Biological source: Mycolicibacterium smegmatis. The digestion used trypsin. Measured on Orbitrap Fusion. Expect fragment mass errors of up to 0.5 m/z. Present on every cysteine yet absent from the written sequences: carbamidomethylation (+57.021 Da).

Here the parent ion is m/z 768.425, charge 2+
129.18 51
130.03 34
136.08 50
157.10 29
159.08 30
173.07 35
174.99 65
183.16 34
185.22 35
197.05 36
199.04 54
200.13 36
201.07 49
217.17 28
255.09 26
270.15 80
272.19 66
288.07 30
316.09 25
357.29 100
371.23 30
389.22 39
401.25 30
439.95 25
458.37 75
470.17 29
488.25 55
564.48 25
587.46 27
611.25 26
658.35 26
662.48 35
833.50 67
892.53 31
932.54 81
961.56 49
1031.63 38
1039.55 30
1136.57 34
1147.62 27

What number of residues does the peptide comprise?
A total of 14 residues.

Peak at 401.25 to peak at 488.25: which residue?
Peak-to-peak difference 87.00; matches serine (S), residue mass 87.03.

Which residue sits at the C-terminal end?
R (arginine).

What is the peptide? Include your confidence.
TSVTWSLVSSSLLR 95%

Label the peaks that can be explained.
174.99 [y1], 401.25 [y3], 488.25 [y4], 662.48 [y6], 961.56 [y9], 1147.62 [y10], 389.22 [b4], 157.10 [y1-H2O], 470.17 [y4-H2O], 371.23 [b4-H2O], 270.15 [b3-H2O or y2-H2O], 288.07 [b3 or y2], 159.08 [Imm-W]

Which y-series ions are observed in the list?
y1, y3, y4, y6, y9 and y10.

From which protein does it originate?
Cyclase/dehydrase (MSMEG_4251, A0R040), residues 76 to 89.

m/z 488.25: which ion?
m/z 488.25 corresponds to y4, i.e. the last 4 residues (SLLR), charge 1+.